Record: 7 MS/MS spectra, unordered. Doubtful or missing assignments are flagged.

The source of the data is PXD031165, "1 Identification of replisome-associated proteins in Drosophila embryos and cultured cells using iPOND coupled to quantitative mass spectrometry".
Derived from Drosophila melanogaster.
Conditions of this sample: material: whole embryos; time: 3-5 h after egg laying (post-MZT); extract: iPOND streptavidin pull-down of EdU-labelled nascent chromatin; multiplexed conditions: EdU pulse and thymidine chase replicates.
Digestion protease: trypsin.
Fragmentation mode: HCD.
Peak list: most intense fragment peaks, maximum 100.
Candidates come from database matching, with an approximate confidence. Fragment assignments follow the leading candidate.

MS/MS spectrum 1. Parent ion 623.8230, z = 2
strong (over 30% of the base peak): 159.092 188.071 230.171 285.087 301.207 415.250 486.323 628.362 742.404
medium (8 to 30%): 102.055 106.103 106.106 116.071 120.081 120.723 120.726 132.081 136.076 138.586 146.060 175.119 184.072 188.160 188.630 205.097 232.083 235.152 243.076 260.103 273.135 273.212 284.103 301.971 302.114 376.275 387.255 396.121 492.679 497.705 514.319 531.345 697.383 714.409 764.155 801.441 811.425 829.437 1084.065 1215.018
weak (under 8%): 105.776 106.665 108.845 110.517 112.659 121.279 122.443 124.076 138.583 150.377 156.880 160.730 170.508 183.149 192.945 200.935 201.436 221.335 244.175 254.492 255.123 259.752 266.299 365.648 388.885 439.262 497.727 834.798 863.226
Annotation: 205.10: y1+ +W, 301.21: b1+ +[+229.1629]-A, 415.25: b2+ +N, 514.32: b3+ +V, 628.36: b4+ +N, 742.40: b5+ +N, 829.44: b6+ +S, 302.11: y2-NH3+, 811.43: b6-H2O+, 273.21: a1+, 387.26: a2+, 486.32: a3+, 714.41: a5+, 801.44: a6+, 159.09: W immonium, 230.17: tag ion
Call: [+229.1629]-ANVNNSVNW
ID confidence: 0.99
Other possibilities: nothing close
Modifications: a TMT 6/10/11-plex tag on the N-terminus
Intensity explained: 43%
Observed mass: 1245.631 Da

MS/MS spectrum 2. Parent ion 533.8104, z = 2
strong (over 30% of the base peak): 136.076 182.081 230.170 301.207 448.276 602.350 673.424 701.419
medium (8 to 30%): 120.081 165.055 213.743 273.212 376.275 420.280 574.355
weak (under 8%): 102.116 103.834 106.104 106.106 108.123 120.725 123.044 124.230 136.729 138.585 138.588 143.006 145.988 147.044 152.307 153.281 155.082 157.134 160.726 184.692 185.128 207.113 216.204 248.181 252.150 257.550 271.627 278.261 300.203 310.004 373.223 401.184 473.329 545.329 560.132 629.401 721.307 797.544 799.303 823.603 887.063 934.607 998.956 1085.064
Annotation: 182.08: y1+ +Y, 301.21: b1+ +[+229.1629]-A, 448.28: b2+ +F, 545.33: b3+ +P, 602.35: b4+ +G, 701.42: b5+ +V, 273.21: a1+, 420.28: a2+, 574.36: a4+, 673.42: a5+, 155.08: int(PG), 157.13: int(LA-CO), 185.13: int(LA), 120.08: F immonium, 136.08: Y immonium, 230.17: tag ion
Call: [+229.1629]-AFPGVLAY
ID confidence: 0.95
Other possibilities: nothing close
Modifications: a TMT 6/10/11-plex tag on the N-terminus
Intensity explained: 68%
Observed mass: 1065.606 Da

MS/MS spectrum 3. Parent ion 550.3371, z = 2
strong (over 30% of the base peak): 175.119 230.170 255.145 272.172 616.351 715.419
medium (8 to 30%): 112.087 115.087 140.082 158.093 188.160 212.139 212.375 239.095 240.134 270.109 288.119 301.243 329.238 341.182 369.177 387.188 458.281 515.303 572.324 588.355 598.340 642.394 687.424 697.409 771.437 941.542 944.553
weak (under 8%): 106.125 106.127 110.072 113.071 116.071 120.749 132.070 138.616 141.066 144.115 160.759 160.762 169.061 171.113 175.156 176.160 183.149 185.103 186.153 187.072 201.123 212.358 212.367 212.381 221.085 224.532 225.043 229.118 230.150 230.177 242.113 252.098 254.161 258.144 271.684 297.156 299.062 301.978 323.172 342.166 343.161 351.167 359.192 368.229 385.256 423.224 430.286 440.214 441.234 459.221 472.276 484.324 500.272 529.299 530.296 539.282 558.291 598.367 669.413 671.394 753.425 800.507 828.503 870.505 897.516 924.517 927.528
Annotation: 175.12: y1+ +R, 272.17: y2+ +P, 385.26: y3+ +I, 484.32: y4+ +V, 642.39: y6+ +GT, 771.44: y7+ +E, 329.24: b1+ +[+229.1629]-V, 458.28: b2+ +E, 515.30: b3+ +G, 616.35: b4+ +T, 715.42: b5+ +V, 828.50: b6+ +I, 158.09: y1-NH3+, 254.16: y2-H2O+, 255.15: y2-NH3+, 368.23: y3-NH3+, 753.43: y7-H2O+, 598.34: b4-H2O+, 697.41: b5-H2O+, 301.24: a1+, 430.29: a2+, 588.36: a4+, 687.42: a5+, 800.51: a6+, 169.06: int(EG-H2O), 187.07: int(EG), 201.12: int(TV), 240.13: int(GTV-H2O), 258.14: int(GTV), 270.11: int(EGT-H2O), 288.12: int(EGT), 387.19: int(EGTV), 112.09: R-NH3 immonium, 230.17: tag ion
Call: [+229.1629]-VEGTVIPR
ID confidence: 0.99
Other possibilities: nothing close
Modifications: a TMT 6/10/11-plex tag on the N-terminus
Intensity explained: 66%
Observed mass: 1098.660 Da

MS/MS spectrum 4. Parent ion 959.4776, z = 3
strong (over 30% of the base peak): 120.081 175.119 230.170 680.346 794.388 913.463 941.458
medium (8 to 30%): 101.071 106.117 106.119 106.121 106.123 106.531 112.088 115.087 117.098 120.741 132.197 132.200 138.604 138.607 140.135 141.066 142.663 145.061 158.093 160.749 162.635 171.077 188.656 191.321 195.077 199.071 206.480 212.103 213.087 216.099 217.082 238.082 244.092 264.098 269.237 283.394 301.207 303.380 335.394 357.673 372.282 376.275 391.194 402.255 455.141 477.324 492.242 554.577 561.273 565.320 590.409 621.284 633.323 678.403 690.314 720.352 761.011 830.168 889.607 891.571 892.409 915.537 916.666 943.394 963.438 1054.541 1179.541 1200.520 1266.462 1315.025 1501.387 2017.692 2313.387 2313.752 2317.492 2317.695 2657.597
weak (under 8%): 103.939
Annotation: 175.12: y1+ +R, 391.19: y3+ +SE, 492.24: y4+ +T, 621.28: y5+ +E, 720.35: y6+ +V, 963.44: y9+ +GGE, 301.21: b1+ +[+229.1629]-A, 402.26: b2+ +T, 565.32: b3+ +Y, 680.35: b4+ +D, 794.39: b5+ +N, 941.46: b6+ +F, 1054.54: b7+ +L, 158.09: y1-NH3+, 913.46: a6+, 244.09: int(GGE), 101.07: Q immonium, 112.09: R-NH3 immonium, 120.08: F immonium, 230.17: tag ion
Call: [+229.1629]-ATYDNFLQTSLLTQSGGEVETSER isolated at M+1
ID confidence: 0.99
Other possibilities: nothing close
Modifications: a TMT 6/10/11-plex tag on the N-terminus
Intensity explained: 47%
Observed mass: 2875.411 Da (M+1 peak)

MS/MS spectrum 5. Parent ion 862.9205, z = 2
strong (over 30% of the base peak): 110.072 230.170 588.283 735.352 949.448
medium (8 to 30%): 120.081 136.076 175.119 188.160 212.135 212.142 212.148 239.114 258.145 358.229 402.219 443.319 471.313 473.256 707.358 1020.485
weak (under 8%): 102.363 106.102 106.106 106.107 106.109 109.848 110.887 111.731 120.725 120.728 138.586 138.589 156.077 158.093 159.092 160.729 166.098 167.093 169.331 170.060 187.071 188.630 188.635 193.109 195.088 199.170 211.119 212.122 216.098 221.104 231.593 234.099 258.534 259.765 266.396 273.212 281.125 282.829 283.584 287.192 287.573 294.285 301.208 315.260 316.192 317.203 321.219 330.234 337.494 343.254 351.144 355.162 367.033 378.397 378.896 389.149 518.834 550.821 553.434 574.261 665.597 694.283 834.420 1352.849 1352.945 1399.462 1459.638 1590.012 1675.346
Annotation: 287.19: b1+ +[+229.1629]-G, 402.22: b2+ +D, 473.26: b3+ +A, 588.28: b4+ +D, 735.35: b5+ +F, 834.42: b6+ +V, 949.45: b7+ +D, 1020.49: b8+ +A, 574.26: y5-H2O+, 707.36: a5+, 187.07: int(DA), 211.12: int(HT-CO), 221.10: int(HT-H2O), 239.11: int(HT), 110.07: H immonium, 120.08: F immonium, 230.17: tag ion
Call: [+229.1629]-GDADFVDAIHTSTF
ID confidence: 0.99
Other possibilities: nothing close
Modifications: a TMT 6/10/11-plex tag on the N-terminus
Intensity explained: 54%
Observed mass: 1723.826 Da

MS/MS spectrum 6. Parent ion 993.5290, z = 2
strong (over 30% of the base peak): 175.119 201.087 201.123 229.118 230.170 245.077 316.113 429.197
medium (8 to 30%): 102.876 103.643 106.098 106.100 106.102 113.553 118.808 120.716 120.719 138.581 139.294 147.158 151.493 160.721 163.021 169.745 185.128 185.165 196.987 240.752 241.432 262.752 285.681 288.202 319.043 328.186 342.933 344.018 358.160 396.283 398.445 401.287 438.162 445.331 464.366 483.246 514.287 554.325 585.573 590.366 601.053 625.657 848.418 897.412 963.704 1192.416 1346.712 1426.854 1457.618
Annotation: 175.12: y1+ +R, 288.20: y2+ +L, 401.29: y3+ +L, 229.12: b2+ +LD, 358.16: b3+ +E, 429.20: b4+ +A, 201.12: a2+, 316.11: int(DEA)
Call: LDEALVVGTSGQNVSDLLR
ID confidence: 0.60
Other possibilities: another sequence or form (0.40)
Observed mass: 1985.043 Da

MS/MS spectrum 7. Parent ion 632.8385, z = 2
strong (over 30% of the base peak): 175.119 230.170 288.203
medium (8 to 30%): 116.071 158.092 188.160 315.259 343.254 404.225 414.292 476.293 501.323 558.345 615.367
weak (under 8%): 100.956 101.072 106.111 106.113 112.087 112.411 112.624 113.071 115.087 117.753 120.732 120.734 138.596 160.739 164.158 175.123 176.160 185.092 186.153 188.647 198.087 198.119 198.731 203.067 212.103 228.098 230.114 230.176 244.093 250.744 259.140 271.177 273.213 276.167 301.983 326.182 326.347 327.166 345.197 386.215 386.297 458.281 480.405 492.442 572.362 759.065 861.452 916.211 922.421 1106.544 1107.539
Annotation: 175.12: y1+ +R, 276.17: y2+ +T, 404.23: y3+ +Q, 922.42: y9+, 343.25: b1+ +[+229.1629]-I, 414.29: b2+ +A, 501.32: b3+ +S, 558.35: b4+ +G, 861.45: b7+ +TSD, 158.09: y1-NH3+, 259.14: y2-NH3+, 386.22: y3-H2O+, 315.26: a1+, 386.30: a2+, 101.07: Q immonium, 112.09: R-NH3 immonium, 230.17: tag ion
Call: [+229.1629]-IASGTSDQTR
ID confidence: 0.99
Other possibilities: nothing close
Modifications: a TMT 6/10/11-plex tag on the N-terminus
Intensity explained: 57%
Observed mass: 1263.662 Da